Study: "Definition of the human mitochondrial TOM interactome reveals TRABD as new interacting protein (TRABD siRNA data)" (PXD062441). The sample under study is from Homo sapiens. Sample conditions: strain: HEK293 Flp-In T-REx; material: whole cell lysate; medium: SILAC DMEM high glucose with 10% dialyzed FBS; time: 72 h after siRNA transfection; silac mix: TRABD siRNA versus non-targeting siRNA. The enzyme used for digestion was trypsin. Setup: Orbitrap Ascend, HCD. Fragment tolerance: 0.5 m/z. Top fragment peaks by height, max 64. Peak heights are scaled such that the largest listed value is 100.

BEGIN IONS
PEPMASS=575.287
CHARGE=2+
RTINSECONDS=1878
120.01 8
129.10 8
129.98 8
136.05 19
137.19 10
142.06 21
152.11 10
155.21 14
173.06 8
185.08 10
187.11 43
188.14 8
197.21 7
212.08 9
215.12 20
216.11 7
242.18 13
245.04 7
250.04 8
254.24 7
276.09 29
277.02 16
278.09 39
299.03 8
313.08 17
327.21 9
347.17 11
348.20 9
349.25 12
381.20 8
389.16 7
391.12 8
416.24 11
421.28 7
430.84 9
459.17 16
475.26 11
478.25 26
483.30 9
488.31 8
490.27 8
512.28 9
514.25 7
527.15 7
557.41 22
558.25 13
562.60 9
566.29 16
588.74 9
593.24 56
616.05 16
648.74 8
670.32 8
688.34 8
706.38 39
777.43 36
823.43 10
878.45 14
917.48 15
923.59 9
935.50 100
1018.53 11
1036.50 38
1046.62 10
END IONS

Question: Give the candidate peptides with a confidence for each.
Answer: LTGTAIDC[Carbamidomethyl]YK[Label:13C(6)15N(2)] 0.99

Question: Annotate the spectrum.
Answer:
m/z 935.50: y_8
m/z 593.24: y_4
m/z 187.11: a_2
m/z 706.38: y_5
m/z 1036.50: y_9
m/z 777.43: y_6
m/z 478.25: y_3
m/z 557.41: b_6
m/z 215.12: b_2
m/z 136.05: Imm-Y
m/z 566.29: parent-H2O^2+
m/z 917.48: y_8-H2O
m/z 155.21: y_1
m/z 878.45: y_7
m/z 416.24: a_5
m/z 1018.53: y_9-H2O
m/z 688.34: y_5-H2O
m/z 254.24: b_3-H2O
m/z 389.16: y_6^2+
m/z 197.21: b_2-H2O

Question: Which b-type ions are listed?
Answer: b2 and b6.

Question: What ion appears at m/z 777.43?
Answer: m/z 777.43 corresponds to y_6, i.e. the last 6 residues (AIDCYK), charge 1+.

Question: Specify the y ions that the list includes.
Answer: y1, y3, y4, y5, y6, y7, y8 and y9.

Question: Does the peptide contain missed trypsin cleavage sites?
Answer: None present.